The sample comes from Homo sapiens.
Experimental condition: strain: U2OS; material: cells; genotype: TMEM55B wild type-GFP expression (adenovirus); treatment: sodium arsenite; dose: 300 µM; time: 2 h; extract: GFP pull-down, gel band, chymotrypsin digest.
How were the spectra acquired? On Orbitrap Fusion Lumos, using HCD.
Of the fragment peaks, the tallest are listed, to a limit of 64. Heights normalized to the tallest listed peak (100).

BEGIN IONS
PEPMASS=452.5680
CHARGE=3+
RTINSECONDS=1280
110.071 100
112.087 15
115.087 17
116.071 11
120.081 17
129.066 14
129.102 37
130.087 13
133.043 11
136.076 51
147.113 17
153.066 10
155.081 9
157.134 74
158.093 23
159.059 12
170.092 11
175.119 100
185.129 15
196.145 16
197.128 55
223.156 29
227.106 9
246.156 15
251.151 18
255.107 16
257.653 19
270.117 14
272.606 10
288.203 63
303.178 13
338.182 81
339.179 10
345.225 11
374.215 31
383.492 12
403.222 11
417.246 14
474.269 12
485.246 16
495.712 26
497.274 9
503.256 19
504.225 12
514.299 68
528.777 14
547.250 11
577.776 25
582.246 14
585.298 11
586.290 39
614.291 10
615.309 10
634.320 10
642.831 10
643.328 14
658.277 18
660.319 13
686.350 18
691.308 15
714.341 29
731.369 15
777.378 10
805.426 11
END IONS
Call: ALDREEQPEIR
Confidence: very strong
Chemical formula: C56H94N18O21; Calculated mass: 1354.6841 Da; Bond coverage: 9 of 10; Neutral mass: 1354.682 Da; Order taken from the database: R4-E5
Peak labels: 112.087 immonium R-NH3; 157.134 a2; 158.093 y1-NH3; 175.119 y1; 185.129 b2; 257.653 y4^2+; 288.203 y2; 417.246 y3; 497.274 y4-NH3; 514.299 y4; 528.777 y8^2+; 577.776 y9-NH3^2+; 585.298 b5; 586.290 y9^2+; 634.320 y10-NH3^2+; 642.831 y10^2+; 643.328 y10^2+ isotope; 686.350 a6; 714.341 b6